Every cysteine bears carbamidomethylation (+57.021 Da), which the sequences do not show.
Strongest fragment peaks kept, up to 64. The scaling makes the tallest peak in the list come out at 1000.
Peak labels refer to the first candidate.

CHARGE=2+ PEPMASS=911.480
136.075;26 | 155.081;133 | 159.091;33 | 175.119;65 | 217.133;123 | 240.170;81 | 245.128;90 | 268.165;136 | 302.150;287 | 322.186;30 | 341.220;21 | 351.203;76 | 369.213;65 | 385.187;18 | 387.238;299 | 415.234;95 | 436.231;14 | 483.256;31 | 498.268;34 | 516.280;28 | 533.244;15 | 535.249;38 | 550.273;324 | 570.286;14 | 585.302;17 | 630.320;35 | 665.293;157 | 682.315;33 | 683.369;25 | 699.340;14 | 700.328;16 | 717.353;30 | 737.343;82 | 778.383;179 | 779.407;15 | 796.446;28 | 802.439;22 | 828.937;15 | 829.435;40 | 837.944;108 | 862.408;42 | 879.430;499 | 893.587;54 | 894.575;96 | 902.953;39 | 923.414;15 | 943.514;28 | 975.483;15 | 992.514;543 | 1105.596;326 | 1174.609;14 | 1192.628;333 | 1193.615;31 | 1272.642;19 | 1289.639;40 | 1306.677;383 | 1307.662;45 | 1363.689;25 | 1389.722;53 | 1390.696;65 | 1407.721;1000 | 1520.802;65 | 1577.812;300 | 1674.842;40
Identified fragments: 175.12 (y1+), 322.19 (y2+), 436.23 (y3+), 550.27 (y4+), 665.29 (y5+), 778.38 (y6+), 879.43 (y7+), 992.51 (y8+), 1105.60 (y9+), 1192.63 (y10+), 1306.68 (y11+), 1407.72 (y12+), 1520.80 (y13+), 1577.81 (y14+), 837.94 (y15++), 245.13 (b2+), 302.15 (b3+), 415.23 (b4+), 516.28 (b5+), 630.32 (b6+), 717.35 (b7+), 943.51 (b9+), 533.24 (y4-NH3+), 862.41 (y7-NH3+), 975.48 (y8-NH3+), 1174.61 (y10-H2O+), 1289.64 (y11-NH3+), 1389.72 (y12-H2O+), 1390.70 (y12-NH3+), 828.94 (y15-H2O++), 829.44 (y15-NH3++), 498.27 (b5-H2O+), 699.34 (b7-H2O+), 700.33 (b7-NH3+), 217.13 (a2+), 387.24 (a4+), 155.08 (PG internal), 268.17 (PGI internal), 369.21 (PGIT internal), 483.26 (PGITN internal), 570.29 (PGITNS internal)
Possible sequences:
1) FPGITNSLLTLDNNFR (very strong, 99%)
Elemental formula: C82H128N22O25
Cleavages seen: 15 of 15
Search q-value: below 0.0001
Measured neutral mass: 1820.945 Da
Stretches of unproven order: none

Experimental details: organism=Sordaria macrospora. Conditions of this sample: strain: R19027 (wild type); genotype: wild type; genome: PRJNA391581; material: mycelium; time: 7 days; medium: BMM liquid medium; method: trypsin digestion, pH 8. The enzyme used for digestion was trypsin.